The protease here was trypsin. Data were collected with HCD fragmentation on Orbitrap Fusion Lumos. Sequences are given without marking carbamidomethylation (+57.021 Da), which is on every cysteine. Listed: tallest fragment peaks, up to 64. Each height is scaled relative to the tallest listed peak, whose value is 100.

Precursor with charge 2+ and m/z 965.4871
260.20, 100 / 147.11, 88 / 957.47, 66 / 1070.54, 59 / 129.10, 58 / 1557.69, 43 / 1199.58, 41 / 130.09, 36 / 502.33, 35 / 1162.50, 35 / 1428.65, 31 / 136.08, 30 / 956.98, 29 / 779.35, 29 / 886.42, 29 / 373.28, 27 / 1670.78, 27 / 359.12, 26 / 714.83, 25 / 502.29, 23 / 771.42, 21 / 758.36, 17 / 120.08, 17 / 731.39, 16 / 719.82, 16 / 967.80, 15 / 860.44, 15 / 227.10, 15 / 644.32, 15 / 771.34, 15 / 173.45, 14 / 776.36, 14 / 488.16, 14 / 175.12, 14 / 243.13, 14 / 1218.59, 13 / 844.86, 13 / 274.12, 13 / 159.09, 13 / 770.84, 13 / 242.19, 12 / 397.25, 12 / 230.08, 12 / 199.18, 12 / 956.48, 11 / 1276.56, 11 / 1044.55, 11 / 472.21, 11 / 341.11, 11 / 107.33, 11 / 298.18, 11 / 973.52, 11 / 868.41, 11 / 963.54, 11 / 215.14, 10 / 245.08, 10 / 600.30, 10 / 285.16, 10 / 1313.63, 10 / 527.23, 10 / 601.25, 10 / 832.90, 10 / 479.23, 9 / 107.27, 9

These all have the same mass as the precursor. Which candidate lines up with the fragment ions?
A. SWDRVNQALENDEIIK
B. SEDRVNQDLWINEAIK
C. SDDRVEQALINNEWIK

SWDRVNQALENDEIIK, labeled A.

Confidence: 0.99
Peaks accounted for:
147.11: y1
260.20: y2
373.28: y3
502.33: y4
731.39: y6
860.44: y7
973.52: y8
1044.55: y9
771.42: y13(2+)
274.12: b2
644.32: b5
758.36: b6
886.42: b7
479.23: b8(2+)
1070.54: b9
1199.58: b10
600.30: b10(2+)
1313.63: b11
1428.65: b12
714.83: b12(2+)
1557.69: b13
779.35: b13(2+)
1670.78: b14
129.10: y1-18
130.09: y1-17
242.19: y2-18
868.41: b7-18
770.84: b13-17(2+)
956.48: p-18(2+)
956.98: p-17(2+)
215.14: internal LE-28
230.08: internal ND
243.13: internal LE
245.08: internal DE
341.11: internal END-18
359.12: internal END
472.21: internal LEND
488.16: internal ENDE
159.09: imm(W)
771.34: b13-17(2+) M+1